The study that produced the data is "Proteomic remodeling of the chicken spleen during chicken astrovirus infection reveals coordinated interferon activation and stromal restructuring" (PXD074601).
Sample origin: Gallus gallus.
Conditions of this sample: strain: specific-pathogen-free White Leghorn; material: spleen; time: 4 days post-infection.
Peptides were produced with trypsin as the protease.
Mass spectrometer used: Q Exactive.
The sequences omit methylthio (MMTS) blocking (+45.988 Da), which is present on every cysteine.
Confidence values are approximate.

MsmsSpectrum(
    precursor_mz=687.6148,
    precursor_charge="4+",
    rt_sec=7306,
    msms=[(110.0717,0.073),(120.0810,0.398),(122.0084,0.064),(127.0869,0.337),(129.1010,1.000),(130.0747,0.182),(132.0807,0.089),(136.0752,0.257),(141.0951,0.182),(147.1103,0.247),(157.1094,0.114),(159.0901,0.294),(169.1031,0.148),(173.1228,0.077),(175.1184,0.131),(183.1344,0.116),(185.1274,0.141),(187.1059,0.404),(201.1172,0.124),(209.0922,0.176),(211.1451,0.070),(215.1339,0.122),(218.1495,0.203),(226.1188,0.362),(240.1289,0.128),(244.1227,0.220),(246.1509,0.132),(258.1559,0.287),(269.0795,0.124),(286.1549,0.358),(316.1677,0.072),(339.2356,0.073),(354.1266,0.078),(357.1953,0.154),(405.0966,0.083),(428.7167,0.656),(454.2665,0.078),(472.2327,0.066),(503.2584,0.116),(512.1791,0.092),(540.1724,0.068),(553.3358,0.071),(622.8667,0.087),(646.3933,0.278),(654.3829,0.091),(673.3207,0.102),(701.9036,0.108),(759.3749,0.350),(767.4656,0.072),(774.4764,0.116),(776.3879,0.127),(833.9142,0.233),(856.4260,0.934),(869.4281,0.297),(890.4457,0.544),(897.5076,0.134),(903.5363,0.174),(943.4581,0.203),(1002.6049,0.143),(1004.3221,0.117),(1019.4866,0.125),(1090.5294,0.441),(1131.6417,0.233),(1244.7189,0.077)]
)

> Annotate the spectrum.
120.08 is imm(F) | 129.10 is y1-H2O+ | 147.11 is y1+ | 218.15 is y2+ | 226.12 is b2-H2O+ | 316.17 is internal PFA | 454.27 is b4+ | 553.34 is internal PLKDV | 622.87 is y11++ | 646.39 is y6+ | 654.38 is internal PLKDVT | 673.32 is b12++ | 701.90 is y13++ | 774.48 is y7+ | 776.39 is y14++ | 833.91 is y15++ | 869.43 is y16++ | 897.51 is b8+ | 903.54 is y8+ | 1002.60 is y9+ | 1131.64 is y10+ | 1244.72 is y11+

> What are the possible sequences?
DKPLKDVTIADCGTIEVEKPFAIAK (99%)

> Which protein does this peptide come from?
Peptidyl-prolyl cis-trans isomerase B (PPIB, P24367), residues 182 to 206; number of other genes with the same peptide: 1.

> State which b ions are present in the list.
b4, b8 and b12.

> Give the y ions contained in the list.
y1, y2, y6, y7, y8, y9, y10, y11, y13, y14, y15 and y16.

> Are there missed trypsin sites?
Number missed: 1, directly after K5.